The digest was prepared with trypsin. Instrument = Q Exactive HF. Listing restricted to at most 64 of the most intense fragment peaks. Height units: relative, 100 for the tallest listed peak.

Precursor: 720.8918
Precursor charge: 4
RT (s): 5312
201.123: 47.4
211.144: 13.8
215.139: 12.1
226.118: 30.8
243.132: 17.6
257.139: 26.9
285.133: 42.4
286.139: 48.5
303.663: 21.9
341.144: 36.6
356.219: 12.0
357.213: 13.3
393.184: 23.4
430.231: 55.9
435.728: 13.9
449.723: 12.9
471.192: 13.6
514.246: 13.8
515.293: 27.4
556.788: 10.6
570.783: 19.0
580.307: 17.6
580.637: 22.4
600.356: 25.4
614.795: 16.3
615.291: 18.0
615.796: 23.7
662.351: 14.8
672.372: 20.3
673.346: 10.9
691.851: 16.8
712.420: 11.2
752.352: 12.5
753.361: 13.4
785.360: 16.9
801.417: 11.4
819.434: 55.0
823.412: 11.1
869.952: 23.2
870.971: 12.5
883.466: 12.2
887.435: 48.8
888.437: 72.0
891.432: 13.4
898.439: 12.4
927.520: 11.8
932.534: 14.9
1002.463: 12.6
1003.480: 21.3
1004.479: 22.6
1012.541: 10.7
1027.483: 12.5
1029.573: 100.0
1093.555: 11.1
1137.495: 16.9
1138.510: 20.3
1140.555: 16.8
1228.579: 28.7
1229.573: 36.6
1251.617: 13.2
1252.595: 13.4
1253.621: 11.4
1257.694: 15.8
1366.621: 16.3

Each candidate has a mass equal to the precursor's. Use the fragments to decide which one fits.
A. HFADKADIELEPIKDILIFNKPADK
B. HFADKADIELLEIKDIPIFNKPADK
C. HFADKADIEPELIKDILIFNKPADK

Answer: B

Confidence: 0.99
Peak assignments:
430.231: y4
672.372: y6 +NK
819.434: y7 +F
932.534: y8 +I
1029.573: y9 +P
515.293: y9^2+
1257.694: y11 +DI
285.133: b2 +HF
471.192: b4 +AD
785.360: b7 +KAD
393.184: b7^2+
898.439: b8 +I
449.723: b8^2+
1027.483: b9 +E
514.246: b9^2+
1140.555: b10 +L
570.783: b10^2+
691.851: b12^2+ +LE
869.952: b15^2+ +IKD
580.307: b15^3+
801.417: y7-H2O
1012.541: y9-NH3
257.139: a2
211.144: int IP
215.139: int IE-CO
243.132: int IE
356.219: int IEL
357.213: int IKD
580.637: b15^3+ isotope